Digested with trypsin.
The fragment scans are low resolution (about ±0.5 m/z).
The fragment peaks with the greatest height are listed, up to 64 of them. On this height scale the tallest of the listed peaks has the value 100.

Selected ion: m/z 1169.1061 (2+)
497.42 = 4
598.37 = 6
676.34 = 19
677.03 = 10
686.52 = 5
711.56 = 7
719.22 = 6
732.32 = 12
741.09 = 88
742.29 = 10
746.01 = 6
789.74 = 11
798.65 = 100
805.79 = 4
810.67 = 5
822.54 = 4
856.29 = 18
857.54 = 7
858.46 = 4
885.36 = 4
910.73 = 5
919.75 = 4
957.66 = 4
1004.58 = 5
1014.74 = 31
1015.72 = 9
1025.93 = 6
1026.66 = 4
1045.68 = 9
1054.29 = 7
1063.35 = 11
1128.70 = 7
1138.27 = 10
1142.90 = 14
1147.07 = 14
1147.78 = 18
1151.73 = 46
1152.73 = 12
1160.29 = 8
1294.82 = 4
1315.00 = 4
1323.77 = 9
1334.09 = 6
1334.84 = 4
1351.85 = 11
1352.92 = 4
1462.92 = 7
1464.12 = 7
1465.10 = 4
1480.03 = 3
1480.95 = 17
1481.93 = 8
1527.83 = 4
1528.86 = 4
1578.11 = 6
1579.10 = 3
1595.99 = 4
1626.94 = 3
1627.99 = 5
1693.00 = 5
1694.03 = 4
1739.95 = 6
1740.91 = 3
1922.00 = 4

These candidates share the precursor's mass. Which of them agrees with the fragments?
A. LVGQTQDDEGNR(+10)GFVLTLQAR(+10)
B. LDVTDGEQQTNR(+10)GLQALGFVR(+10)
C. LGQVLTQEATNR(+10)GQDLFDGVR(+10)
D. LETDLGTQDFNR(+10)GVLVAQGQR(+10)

A (LVGQTQDDEGNR(+10)GFVLTLQAR(+10)). Ion types: b and y; matched: 22 for A, 4 for B, 0 for C and 3 for D.

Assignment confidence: secure
Ions assigned: y4 (497.42) | y5 (598.37) | y12^2+ (676.34) | y6 (711.56) | y13^2+ (741.09) | y14-H2O^2+ (789.74) | y14^2+ (798.65) | y7 (810.67) | y15^2+ (856.29) | b8 (857.54) | b8 13C (858.46) | y8 (957.66) | y9 (1014.74) | y9 13C (1015.72) | y19^2+ (1063.35) | precursor-H2O^2+ (1160.29) | y11 (1294.82) | b12 (1323.77) | y12 (1351.85) | y12 13C (1352.92) | y13-H2O (1462.92) | y13-H2O 13C (1464.12) | y13 (1480.95) | y13 13C (1481.93) | b14 (1527.83) | b14 13C (1528.86) | y14 (1595.99) | b15 (1626.94) | y15-H2O (1693.00) | b16 (1739.95) | b16 13C (1740.91) | y17-H2O (1922.00)